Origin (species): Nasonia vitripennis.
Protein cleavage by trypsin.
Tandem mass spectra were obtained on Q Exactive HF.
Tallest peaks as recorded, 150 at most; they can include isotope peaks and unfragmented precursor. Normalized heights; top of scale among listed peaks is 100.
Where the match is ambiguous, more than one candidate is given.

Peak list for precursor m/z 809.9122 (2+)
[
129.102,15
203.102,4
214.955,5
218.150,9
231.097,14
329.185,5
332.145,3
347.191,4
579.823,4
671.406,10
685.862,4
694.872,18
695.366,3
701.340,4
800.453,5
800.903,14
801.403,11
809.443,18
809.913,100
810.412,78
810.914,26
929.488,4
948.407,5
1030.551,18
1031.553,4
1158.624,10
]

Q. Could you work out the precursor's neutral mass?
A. By the relation M = (m/z − 1.00728) × 2, M is 1617.810 Da.

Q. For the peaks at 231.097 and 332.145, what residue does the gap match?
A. For a gap of 101.048, the match is threonine (T), with residue mass 101.048.

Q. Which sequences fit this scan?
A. TETEKTEEPVKEAK
Assignment confidence: almost certain, 99%

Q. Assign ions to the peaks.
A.
| m/z | ion |
|---|---|
| 218.150 | y2 |
| 347.191 | y3 |
| 671.406 | y6 |
| 800.453 | y7 |
| 929.488 | y8 |
| 1030.551 | y9 |
| 1158.624 | y10 |
| 579.823 | y10 2+ |
| 694.872 | y12 2+ |
| 231.097 | b2 |
| 332.145 | b3 |
| 948.407 | b8 |
| 701.340 | b12 2+ |
| 129.102 | y1-H2O |
| 329.185 | y3-H2O |
| 685.862 | y12-H2O 2+ |
| 203.102 | a2 |
| 800.903 | precursor-H2O 2+ |
| 809.913 | precursor 2+ |
| 801.403 | precursor-H2O 2+ isotope |
| 810.412 | precursor 2+ isotope |
| 810.914 | precursor 2+ 2nd isotope |
| 1031.553 | y9 isotope |

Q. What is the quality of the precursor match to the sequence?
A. Error in ppm: +0.1 (calculated m/z 809.9121).